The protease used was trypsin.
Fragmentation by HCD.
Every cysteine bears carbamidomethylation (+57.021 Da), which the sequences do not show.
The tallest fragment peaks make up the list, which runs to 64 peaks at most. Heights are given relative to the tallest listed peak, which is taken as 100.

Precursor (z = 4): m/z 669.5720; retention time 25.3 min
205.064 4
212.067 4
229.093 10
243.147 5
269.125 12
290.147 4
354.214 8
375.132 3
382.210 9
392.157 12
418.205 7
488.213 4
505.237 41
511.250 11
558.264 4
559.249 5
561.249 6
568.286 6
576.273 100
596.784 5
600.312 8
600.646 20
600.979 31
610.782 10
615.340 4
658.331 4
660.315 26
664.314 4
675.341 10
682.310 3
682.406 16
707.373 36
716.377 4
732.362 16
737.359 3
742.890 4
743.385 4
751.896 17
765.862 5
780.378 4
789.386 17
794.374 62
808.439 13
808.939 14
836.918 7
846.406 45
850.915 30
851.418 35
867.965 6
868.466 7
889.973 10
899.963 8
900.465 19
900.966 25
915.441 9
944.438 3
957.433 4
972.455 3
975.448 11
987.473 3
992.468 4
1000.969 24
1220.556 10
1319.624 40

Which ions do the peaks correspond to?
y2 (290.15) | y3 (418.21) | y4 (505.24) | y5 (576.27) | y6 (675.34) | y7 (732.36) | y8 (789.39) | y9 (846.41) | y10 (975.45) | b12++ (561.25) | b13 (1220.56) | b13++ (610.78) | b14 (1319.62) | b14++ (660.32) | b16++ (737.36) | b17++ (765.86) | b18++ (794.37) | b19++ (850.92) | b20++ (915.44) | b22++ (972.46) | b23++ (1000.97) | y4-NH3 (488.21) | y5-H2O (558.26) | y5-NH3 (559.25) | y10-H2O (957.43) | int(PGGG) (269.13) | int(PGGGL) (382.21) | int(PGGGLE) (511.25) | b19++ isotope (851.42)

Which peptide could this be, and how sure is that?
{"GGFAQGGHSQGHVVPGGGLEGGGVASQDR": "99%"}